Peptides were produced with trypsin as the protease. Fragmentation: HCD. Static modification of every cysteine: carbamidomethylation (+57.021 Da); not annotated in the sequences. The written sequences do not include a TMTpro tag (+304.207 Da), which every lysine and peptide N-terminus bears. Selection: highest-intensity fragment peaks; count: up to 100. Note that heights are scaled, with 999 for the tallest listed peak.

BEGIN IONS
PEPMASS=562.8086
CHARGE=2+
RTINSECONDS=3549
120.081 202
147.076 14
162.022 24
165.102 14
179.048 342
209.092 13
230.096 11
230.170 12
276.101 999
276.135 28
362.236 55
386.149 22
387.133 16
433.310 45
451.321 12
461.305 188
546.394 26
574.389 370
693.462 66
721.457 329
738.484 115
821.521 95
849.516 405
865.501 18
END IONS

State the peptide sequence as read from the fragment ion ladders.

Taking the precursor at m/z 562.8086 with its charge of 2+, we get a neutral mass of 1123.603 Da.

b fragments, read from the N-terminus, starting with one proton (1.007):
b1 362.236: +361.229 = G with the terminal +304.21
b2 461.305: +99.069 = V
b3 574.389: +113.084 = L/I
b4 721.457: +147.068 = F
b5 849.516: +128.059 = Q
Gap between the last b ion and the whole peptide (MH+, less water): 257.08 = possibly C(+57.02) + P, or E + Q (order not shown)

Together the steps give GVLFQ[257.08], with each open stretch written as its mass. L stands for leucine or isoleucine, which have the same mass.

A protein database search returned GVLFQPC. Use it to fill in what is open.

- PC(cam): calculated 257.083, observed 257.08
Its calculated mass is 1123.602 Da, and the precursor gives 1123.603.

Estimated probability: 0.99
Matched peaks: imm. F at 120.081 | y1 at 179.048 | y2 at 276.101 | int. FQ at 276.135 | b1 at 362.236 | y3-18 at 386.149 | y3-17 at 387.133 | a2 at 433.310 | b2 at 461.305 | a3 at 546.394 | b3 at 574.389 | a4 at 693.462 | b4 at 721.457 | a5 at 821.521 | b5 at 849.516